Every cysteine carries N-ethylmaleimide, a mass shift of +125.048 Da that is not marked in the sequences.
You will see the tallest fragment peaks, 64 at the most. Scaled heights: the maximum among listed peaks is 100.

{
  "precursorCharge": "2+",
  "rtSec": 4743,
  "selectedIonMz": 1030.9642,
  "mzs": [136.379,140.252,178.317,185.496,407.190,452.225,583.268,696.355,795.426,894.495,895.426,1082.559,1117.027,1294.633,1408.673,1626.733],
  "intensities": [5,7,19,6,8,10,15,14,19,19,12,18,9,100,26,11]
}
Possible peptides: {"FTGESMNPDGMVVLMNYR": "high, 99%"}
Precursor error: -1.3 ppm
Share of listed intensity explained: 78%
Bonds covered: 9 of 17
Neutral mass: 2059.914 Da
Peptide ends: one end was not made by the enzyme
Fragment ions:
452.225 → y3
583.268 → y4
696.355 → y5
795.426 → y6
894.495 → y7
1082.559 → y9
1294.633 → y11
1408.673 → y12
1626.733 → y14

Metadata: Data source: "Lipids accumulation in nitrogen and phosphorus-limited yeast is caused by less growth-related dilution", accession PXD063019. Organisms in this study: Yarrowia lipolytica and Rhodotorula toruloides. Cryomilled cells lysed in SDS, reduced, NEM-alkylated, methanol-chloroform precipitated, UPS2 spiked, LysC/trypsin digested, medium-pH reverse-phase fractionated into 24 fractions; label-free DDA on nLC-1200 with Orbitrap Fusion Lumos, 90-min gradient. Experimental condition: strain: IFO0880; material: cells; method: label-free data-dependent acquisition, Orbitrap Fusion Lumos. Enzymatic digestion was performed using trypsin. Fragment ions were generated by HCD.